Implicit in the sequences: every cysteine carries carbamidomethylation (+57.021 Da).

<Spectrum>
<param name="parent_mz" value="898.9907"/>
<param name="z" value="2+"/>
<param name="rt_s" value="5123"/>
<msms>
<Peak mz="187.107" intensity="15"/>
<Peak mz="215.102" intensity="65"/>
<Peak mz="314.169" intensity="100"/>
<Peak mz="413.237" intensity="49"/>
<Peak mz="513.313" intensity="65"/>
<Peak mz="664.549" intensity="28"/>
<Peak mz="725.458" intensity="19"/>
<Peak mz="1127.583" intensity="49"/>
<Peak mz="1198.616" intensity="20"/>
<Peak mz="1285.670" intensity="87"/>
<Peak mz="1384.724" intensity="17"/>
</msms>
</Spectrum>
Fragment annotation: {"513.313": "y5", "725.458": "y7 +IV", "1127.583": "y11", "1198.616": "y12 +A", "1285.670": "y13 +S", "1384.724": "y14 +V", "215.102": "b2 +DV", "314.169": "b3 +V", "413.237": "b4 +V", "187.107": "a2"}
Peptide: DVVVVSASGEEIVGPIAR (prob. 90%)
PTMs: none; Chemical formula: C78H133N21O27; Calculated mass: 1795.9680 Da

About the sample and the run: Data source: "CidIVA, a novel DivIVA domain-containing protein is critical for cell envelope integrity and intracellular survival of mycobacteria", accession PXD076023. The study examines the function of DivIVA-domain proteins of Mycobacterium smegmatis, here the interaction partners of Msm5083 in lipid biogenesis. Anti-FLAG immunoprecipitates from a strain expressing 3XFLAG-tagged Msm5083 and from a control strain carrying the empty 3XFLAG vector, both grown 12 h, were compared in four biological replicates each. Digestion: trypsin. The peptide ions were fragmented by HCD; the mass spectrometer was orbitrap.